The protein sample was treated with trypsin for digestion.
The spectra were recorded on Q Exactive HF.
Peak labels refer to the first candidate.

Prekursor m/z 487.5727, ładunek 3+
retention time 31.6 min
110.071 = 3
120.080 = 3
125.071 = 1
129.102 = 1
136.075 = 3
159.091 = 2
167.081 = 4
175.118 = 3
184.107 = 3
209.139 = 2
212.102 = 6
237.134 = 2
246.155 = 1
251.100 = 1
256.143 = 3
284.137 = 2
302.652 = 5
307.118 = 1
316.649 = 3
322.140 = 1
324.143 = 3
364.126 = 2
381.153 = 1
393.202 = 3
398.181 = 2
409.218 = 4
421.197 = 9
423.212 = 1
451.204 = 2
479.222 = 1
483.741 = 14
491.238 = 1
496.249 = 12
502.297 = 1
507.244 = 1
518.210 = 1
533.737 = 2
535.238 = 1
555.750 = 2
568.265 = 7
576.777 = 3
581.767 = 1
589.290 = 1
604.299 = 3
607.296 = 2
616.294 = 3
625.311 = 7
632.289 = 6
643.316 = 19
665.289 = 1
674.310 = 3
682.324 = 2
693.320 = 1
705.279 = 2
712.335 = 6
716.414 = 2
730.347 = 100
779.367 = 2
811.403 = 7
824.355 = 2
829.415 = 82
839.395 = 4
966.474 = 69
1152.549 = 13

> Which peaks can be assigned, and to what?
ion	m/z
H immonium	110.071
F immonium	120.080
Y immonium	136.075
W immonium	159.091
y1+	175.118
a2+	184.107
internal-HV-CO	209.139
b2+	212.102
internal-HV	237.134
y2+	246.155
internal-SY	251.100
internal-PW-CO	256.143
internal-PW	284.137
b5++	316.649
internal-SFS	322.140
internal-WH	324.143
internal-NPW	398.181
y3+	409.218
internal-PWH	421.197
internal-WHV	423.212
y4-NH3+	479.222
y8++	483.741
y4+	496.249
internal-NPWH	535.238
y9-NH3++	568.265
y9++	576.777
a5+	604.299
internal-PWHVS	607.296
y10-H2O++	616.294
y10++	625.311
b5+	632.289
y5+	643.316
y11++	682.324
y6-H2O+	712.335
y6+	730.347
y7-H2O+	811.403
y7+	829.415
y8+	966.474
y9+	1152.549

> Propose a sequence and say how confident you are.
* PNPWHVSFSYAR 0.99

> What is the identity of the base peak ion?
The signal at m/z 730.347 corresponds to y6+, namely the last 6 residues (SFSYAR), charge 1+.